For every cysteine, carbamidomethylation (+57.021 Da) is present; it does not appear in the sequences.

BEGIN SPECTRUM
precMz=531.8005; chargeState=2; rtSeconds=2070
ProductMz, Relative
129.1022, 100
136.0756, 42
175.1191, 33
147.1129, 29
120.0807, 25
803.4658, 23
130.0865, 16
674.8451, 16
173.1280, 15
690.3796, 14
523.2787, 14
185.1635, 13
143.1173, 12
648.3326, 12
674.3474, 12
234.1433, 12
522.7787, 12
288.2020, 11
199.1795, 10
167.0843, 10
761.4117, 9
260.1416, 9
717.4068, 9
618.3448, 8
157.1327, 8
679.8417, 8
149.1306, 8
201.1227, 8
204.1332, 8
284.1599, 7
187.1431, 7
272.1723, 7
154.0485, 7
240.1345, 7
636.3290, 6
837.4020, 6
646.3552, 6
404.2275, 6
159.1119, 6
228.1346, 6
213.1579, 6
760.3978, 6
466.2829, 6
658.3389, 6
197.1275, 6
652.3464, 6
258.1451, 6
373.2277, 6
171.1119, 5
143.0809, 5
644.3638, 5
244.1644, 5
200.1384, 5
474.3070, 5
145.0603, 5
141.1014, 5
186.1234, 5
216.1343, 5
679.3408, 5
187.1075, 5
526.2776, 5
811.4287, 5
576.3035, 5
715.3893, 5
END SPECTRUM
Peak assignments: y1 175.1191; b2 260.1416; y2 288.2020; b3 373.2277; y8(2+) 466.2829; y4 474.3070; y6 690.3796; y7 803.4658
Best hit: MKLTDSVLR, 0.99
Modified residues: none
Chemical formula: C45H83N13O14S
Monoisotopic mass: 1061.5903 Da
Mass error: -3.6 ppm
Bond coverage: 6 of 8
Organism: Homo sapiens
Order not fixed by the main ion series: T4-D5, S6-V7

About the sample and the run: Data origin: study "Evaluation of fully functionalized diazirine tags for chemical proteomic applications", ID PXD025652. Taxonomy: Homo sapiens. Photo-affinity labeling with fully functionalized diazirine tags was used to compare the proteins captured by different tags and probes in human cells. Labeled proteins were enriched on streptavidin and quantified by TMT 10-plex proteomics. Proteins were proteolysed with trypsin. Instrument: Orbitrap Fusion Lumos, HCD.